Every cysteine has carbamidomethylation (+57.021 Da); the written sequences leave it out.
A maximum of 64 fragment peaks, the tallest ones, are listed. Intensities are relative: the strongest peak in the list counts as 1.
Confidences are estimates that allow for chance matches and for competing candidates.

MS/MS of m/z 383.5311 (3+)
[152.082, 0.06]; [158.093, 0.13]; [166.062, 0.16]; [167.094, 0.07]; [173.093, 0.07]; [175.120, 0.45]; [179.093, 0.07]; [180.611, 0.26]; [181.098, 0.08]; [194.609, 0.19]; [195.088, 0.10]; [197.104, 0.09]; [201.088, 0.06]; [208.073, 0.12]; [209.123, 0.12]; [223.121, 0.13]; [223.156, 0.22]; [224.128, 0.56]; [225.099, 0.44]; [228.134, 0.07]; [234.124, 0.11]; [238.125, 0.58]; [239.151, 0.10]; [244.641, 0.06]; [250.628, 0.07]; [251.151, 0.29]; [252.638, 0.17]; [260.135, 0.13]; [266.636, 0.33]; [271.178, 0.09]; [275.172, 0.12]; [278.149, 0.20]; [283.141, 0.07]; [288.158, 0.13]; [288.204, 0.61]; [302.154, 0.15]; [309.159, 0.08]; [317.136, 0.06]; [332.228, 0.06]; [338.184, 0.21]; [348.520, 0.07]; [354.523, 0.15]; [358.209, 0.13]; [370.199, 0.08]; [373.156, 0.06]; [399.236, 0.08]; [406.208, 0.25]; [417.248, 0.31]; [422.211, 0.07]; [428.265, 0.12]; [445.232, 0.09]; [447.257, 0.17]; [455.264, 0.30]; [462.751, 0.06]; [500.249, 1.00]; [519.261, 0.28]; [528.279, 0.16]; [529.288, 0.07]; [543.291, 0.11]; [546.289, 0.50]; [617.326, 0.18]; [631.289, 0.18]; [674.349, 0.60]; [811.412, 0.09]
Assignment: SHLHGAEELR [99%]
Mods: none | Elemental formula: C48H77N17O16 | Explained intensity: 52% | Bonds covered: 9 of 9 | Protein match: Type I secretion system ATPase (SPO3728, Q5LM36)
Explained peaks: 158.093 (y1-NH3) | 167.094 (internal HG-CO) | 173.093 (internal AE-CO) | 175.120 (y1) | 195.088 (internal HG) | 197.104 (a2) | 201.088 (internal AE) | 223.156 (internal HL-CO) | 225.099 (b2) | 238.125 (b4^2) | 251.151 (internal HL) | 266.636 (b5^2) | 271.178 (y2-NH3) | 288.204 (y2) | 302.154 (b6^2) | 338.184 (b3) | 354.523 (y9^3) | 399.236 (y3-H2O) | 406.208 (y7^2) | 417.248 (y3) | 445.232 (internal HLHG) | 462.751 (y8^2) | 528.279 (y4-H2O) | 546.289 (y4) | 617.326 (y5) | 674.349 (y6) | 811.412 (y7)
Likely also present: VREDMPM(ox)GAK, charge 3, m/z 383.85; its peaks: 275.172 (y3) | 422.211 (y4) | 500.249 (b4) | 519.261 (y5) | 631.289 (b5)

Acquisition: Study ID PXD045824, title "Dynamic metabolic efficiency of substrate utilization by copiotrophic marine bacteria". Organisms in this study: Alteromonas macleodii and Ruegeria pomeroyi DSS-3. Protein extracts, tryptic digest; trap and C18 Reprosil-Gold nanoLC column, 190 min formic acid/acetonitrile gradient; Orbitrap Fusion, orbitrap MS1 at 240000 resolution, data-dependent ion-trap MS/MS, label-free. Recorded for this sample: strain: DSS-3; material: cells; medium: acetate. The peptides result from digestion with trypsin. MS used: Orbitrap Fusion.